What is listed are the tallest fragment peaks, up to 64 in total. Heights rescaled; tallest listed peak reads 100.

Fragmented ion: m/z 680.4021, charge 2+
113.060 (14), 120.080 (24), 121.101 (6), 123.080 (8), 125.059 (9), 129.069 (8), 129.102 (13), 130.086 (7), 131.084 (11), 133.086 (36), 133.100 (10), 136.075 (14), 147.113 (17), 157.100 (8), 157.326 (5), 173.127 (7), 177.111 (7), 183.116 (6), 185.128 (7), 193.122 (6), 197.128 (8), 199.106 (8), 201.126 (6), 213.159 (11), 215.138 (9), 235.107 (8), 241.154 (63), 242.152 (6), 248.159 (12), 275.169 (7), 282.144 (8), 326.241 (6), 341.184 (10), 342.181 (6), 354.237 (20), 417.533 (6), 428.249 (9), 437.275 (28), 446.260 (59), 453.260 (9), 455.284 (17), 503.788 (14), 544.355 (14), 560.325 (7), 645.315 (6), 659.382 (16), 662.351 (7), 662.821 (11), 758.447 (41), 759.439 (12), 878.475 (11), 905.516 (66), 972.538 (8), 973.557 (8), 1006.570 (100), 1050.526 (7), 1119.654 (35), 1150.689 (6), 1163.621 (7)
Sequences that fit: {"(fo)-LVLTFVDRLQK": "strong, 85%"}
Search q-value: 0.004
Taxon: Homo sapiens
Observed mass: 1358.790 Da
Order taken from the database: L1-V2
Fragment matches:
* 120.080 = imm F
* 129.102 = y1-H2O
* 130.086 = y1-NH3
* 147.113 = y1
* 197.128 = internal LT-H2O
* 213.159 = a2
* 215.138 = internal LT
* 241.154 = b2
* 275.169 = y2
* 326.241 = a3
* 354.237 = b3
* 437.275 = b4-H2O
* 453.260 = y7++
* 455.284 = b4
* 503.788 = y8++
* 544.355 = y4
* 560.325 = y9++
* 659.382 = y5
* 758.447 = y6
* 905.516 = y7
* 972.538 = b8
* 1006.570 = y8
* 1119.654 = y9

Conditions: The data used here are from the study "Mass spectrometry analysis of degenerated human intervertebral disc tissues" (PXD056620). Origin (species): Homo sapiens. Sample conditions: material: intervertebral disc; clinical group: degenerative disc disease. Enzymatic digestion was performed using trypsin. The peptide ions were fragmented by HCD; the mass spectrometer was Q Exactive HF.